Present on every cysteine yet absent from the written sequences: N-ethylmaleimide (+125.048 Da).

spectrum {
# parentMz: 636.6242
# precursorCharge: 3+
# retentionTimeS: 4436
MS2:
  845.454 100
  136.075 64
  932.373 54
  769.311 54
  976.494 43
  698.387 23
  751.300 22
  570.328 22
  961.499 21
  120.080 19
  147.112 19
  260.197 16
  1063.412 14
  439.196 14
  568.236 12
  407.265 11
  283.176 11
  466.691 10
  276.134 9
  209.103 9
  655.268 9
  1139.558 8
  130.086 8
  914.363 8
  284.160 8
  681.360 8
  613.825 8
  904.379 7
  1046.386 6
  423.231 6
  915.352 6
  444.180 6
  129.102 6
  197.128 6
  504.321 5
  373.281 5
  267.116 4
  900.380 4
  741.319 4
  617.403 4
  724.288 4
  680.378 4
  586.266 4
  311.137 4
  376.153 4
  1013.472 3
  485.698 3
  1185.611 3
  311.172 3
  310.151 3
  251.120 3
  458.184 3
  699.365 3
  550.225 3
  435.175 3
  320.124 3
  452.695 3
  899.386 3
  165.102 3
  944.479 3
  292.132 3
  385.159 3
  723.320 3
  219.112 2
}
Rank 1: AHTEESNYMFQYFLK
Reliability: 0.99
Formula: C88H122N20O26S; Precursor error: -2.7 ppm; Intensity explained: 82%; Cleavages seen: 13 of 14; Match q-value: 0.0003; Precursor neutral mass: 1906.851 Da; Residues whose order the peaks leave open: A1-H2
Ion assignments:
mz,ion
845.454,y6
136.075,imm Y
932.373,b8
769.311,b7
976.494,y7
698.387,y5
751.300,b12²⁺
570.328,y4
120.080,imm F
147.112,y1
260.197,y2
1063.412,b9
439.196,b4
568.236,b5
407.265,y3
466.691,b8²⁺
276.134,int(FQ)
209.103,b2
655.268,b6
1139.558,y8
130.086,y1-NH3
914.363,b8-H2O
681.360,y5-NH3
904.379,a8
1046.386,b9-NH3
423.231,y6²⁺
915.352,b8-NH3
129.102,y1-H2O
741.319,a7
586.266,int(FQYF)
311.137,int(YF)
376.153,b7-H2O²⁺
310.151,b3
550.225,b5-H2O
385.159,b7²⁺

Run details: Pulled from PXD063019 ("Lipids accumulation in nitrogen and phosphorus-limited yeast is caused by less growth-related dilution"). Species listed for the study: Yarrowia lipolytica and Rhodotorula toruloides. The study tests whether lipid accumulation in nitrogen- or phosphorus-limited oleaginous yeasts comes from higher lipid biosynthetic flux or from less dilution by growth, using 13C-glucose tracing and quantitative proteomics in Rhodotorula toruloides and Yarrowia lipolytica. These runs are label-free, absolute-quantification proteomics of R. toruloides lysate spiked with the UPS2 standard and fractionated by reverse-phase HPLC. Proteins were cut into peptides with trypsin. Fragmentation by HCD.